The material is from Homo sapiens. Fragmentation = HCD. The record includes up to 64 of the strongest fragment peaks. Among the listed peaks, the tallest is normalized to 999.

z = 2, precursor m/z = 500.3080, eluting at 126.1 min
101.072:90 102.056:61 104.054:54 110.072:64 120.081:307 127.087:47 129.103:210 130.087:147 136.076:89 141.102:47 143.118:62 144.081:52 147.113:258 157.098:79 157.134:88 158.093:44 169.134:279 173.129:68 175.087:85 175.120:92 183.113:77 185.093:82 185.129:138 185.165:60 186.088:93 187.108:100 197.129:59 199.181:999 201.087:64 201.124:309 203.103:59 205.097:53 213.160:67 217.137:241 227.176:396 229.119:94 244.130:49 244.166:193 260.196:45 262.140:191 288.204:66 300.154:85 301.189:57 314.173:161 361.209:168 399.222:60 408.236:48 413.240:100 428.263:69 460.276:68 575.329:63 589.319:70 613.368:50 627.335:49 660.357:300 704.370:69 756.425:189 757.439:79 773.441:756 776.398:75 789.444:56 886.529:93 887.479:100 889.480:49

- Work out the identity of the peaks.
  147.113 is y1 +K | 262.140 is y2 +N[+0.9840] | 361.209 is y3 +V | 460.276 is y4 +V | 589.319 is y5 +E | 660.357 is y6 +A | 773.441 is y7 +I | 886.529 is y8 +I | 227.176 is b2 +II | 129.103 is y1-H2O | 130.087 is y1-NH3 | 244.130 is y2-H2O | 199.181 is a2 | 157.134 is int. IA-CO | 185.129 is int. IA | 201.087 is int. AE | 201.124 is int. EV-CO | 229.119 is int. EV | 300.154 is int. AEV | 314.173 is int. IAE | 399.222 is int. AEVV | 413.240 is int. IAEV | 102.056 is Imm-E

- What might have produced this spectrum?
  {"IIIAEVVN[+0.9840]K": "firm, 99%"}

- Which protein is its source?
  Unconventional myosin-Ib (MYO1B, O43795), residues 987 to 995.

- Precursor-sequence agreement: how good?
  The deviation from the calculated m/z of 500.3079 is +0.2 ppm.